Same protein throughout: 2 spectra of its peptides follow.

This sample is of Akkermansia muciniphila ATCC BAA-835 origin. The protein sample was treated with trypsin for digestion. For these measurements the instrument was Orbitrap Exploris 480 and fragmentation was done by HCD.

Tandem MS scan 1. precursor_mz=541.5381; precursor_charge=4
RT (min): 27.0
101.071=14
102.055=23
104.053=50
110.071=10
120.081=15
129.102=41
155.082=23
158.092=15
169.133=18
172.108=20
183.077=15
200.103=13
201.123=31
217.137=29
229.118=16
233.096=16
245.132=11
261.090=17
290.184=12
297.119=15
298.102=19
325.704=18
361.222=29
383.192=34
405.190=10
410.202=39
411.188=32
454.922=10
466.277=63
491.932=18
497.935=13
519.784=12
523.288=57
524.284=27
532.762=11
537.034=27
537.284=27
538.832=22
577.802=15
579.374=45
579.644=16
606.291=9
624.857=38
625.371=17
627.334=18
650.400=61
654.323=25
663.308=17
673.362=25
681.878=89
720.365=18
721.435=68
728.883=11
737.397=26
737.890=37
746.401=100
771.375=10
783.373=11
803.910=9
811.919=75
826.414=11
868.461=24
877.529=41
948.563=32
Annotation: y3 +YRK (466.277), y4(2+) +L (290.184), y5 +A (650.400), y5(2+) (325.704), y6 +A (721.435), y6(2+) (361.222), y8 +GV (877.529), y9 +A (948.563), y10(2+) +K (538.832), y12(2+) +GD (624.857), y13(2+) +N (681.878), y13(3+) (454.922), y14(2+) +E (746.401), y14(3+) (497.935), y15(2+) +M (811.919), y16(2+) +L (868.461), b2 +QA (200.103), y1-H2O (129.102), y13-NH3(2+) (673.362), y14-H2O(2+) (737.397), y14-NH3(2+) (737.890), b2-NH3 (183.077), b3-H2O (297.119), b3-NH3 (298.102), b4-H2O (410.202), b4-NH3 (411.188), b5-H2O (523.288), b6-H2O (654.323), b7-H2O (783.373), b13-H2O(2+) (663.308), a1 (101.071), a2 (172.108), prec-H2O(4+) (537.034), prec-NH3(4+) (537.284), internal DL-CO (201.123), internal LM-CO (217.137), internal DL (229.118), internal ME-CO (233.096), internal LM (245.132), internal ME (261.090), imm(E) (102.055), imm(M) (104.053)
Ranking:
#1 QADLLMENGDKAGVAALYRK [firm]

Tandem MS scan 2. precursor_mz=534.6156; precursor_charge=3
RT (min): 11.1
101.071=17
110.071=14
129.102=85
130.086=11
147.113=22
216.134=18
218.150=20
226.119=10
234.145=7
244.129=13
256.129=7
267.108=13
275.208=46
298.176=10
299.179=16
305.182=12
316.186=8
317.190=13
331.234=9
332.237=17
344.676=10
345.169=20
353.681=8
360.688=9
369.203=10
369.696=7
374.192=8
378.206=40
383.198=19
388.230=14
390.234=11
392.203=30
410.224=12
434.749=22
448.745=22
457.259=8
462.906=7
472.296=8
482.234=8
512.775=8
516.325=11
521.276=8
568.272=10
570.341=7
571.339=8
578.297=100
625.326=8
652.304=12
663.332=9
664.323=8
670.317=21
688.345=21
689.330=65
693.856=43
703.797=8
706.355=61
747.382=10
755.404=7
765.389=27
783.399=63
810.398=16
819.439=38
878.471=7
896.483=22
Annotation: y1 +K (147.113), y2 +K (275.208), y3 +D (390.234), y4 +M (521.276), y5 +G (578.297), y6 +Q (706.355), y6(2+) (353.681), y7 +L (819.439), y7(2+) (410.224), y11(2+) (625.326), y12(2+) +H (693.856), y12(3+) (462.906), b2 +SK (216.134), b4 +HE (482.234), b6 +ST (670.317), b7 +L (783.399), b7(2+) (392.203), b8 +L (896.483), b8(2+) (448.745), b9(2+) +Q (512.775), b12(2+) +GMD (664.323), y1-H2O (129.102), y1-NH3 (130.086), y6-H2O (688.345), y6-NH3 (689.330), y6-H2O(2+) (344.676), y6-NH3(2+) (345.169), b6-H2O (652.304), b7-H2O (765.389), b7-H2O(2+) (383.198), b8-H2O (878.471), a7 (755.404), internal DK (244.129), internal HE (267.108), imm(Q) (101.071), imm(H) (110.071)
Ranking:
#1 SKHESTLLQGMDKK [firm]

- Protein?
  Transglutaminase-like domain-containing protein (Amuc_0769, B2UQ69).

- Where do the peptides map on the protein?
  SKHESTLLQGMDKK (477-490), QADLLMENGDKAGVAALYRK (623-642).

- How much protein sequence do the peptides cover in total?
  5% (34 of 742 residues).